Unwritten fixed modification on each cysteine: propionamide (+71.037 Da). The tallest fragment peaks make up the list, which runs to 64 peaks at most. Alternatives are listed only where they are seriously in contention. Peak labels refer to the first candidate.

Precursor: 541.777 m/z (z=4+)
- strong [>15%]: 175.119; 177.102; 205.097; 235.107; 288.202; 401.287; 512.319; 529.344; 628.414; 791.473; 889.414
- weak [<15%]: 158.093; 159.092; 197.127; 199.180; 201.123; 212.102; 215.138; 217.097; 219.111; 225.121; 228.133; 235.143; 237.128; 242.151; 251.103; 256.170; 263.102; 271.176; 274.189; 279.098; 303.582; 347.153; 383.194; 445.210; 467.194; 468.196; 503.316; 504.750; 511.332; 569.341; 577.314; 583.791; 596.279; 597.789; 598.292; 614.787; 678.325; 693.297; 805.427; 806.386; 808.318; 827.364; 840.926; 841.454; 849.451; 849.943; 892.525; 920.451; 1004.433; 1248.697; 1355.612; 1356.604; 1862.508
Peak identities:
- 175.12: y1
- 288.20: y2
- 401.29: y3
- 529.34: y4
- 628.41: y5
- 791.47: y6
- 892.53: y7
- 1248.70: y10
- 849.45: y14++
- 205.10: b2
- 467.19: b4
- 158.09: y1-NH3
- 271.18: y2-NH3
- 511.33: y4-H2O
- 512.32: y4-NH3
- 1355.61: b12-H2O
- 177.10: a2
- 197.13: internal-LT-H2O
- 212.10: internal-PN
- 215.14: internal-LT
- 228.13: internal-NL
- 235.11: internal-FD-CO
- 242.15: internal-QL
- 263.10: internal-FD
- 693.30: internal-PNTHEN
Sequence: GFFDPNTHENLTYVQLLR
Confidence in the match: 99%
Modified residues: none; Formula: C99H146N26O29; Intensity explained: 64%; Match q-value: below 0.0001; Source protein: Epiplakin 1 (EPPK1, A0A3Q1LMV9); Protein's organism: Bos taurus; Observed mass: 2163.079 Da; Stretches of unproven order: G1-F2, F3-D4, P5-H8, E9-L11

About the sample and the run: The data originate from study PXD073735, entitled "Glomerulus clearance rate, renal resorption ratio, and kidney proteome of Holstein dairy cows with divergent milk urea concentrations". The sample analysed here came from Bos taurus. Conditions of this sample: strain: German Holstein; material: kidney cortex and medulla; medium: total mixed ration, 15% crude protein. Digestion of the proteins employed trypsin. The measurements were made on Q Exactive HF.